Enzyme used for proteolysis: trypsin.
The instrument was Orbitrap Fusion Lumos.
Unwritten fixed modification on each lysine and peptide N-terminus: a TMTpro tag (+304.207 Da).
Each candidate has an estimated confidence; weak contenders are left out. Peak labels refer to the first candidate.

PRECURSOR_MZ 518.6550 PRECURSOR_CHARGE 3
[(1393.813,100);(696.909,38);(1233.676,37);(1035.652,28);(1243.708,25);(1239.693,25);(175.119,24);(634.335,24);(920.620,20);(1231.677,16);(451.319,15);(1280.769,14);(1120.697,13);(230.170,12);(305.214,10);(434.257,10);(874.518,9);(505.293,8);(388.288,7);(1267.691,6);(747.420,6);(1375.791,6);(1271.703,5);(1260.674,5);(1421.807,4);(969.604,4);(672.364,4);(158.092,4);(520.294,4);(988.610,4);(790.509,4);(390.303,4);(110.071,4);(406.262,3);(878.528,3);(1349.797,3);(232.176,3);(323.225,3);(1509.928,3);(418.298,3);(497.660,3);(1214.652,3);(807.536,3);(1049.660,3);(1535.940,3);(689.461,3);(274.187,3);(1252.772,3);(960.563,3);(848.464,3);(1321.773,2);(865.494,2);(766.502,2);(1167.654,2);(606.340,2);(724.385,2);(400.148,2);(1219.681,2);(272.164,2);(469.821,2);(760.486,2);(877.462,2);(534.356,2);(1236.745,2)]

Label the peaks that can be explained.
y1+ 175.119, b3+ 634.335, y5+ 920.620, b6+ 1280.769, y7+ 1120.697, cleaved tag 305.214, b1+ 434.257, b2+ 505.293, b4+ 747.420, y1-NH3+ 158.092, y4-NH3+ 790.509, a1+ 406.262, y4+ 807.536, y6+ 1049.660, y3-NH3+ 689.461, y2+ 274.187, a6+ 1252.772, b5+ 848.464, a3+ 606.340

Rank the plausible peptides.
EAELTKVR
How sure: confident, 99%

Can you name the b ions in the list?
b1, b2, b3, b4, b5 and b6.

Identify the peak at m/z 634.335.
The signal at m/z 634.335 corresponds to b3+, namely the first 3 residues (EAE), charge 1+.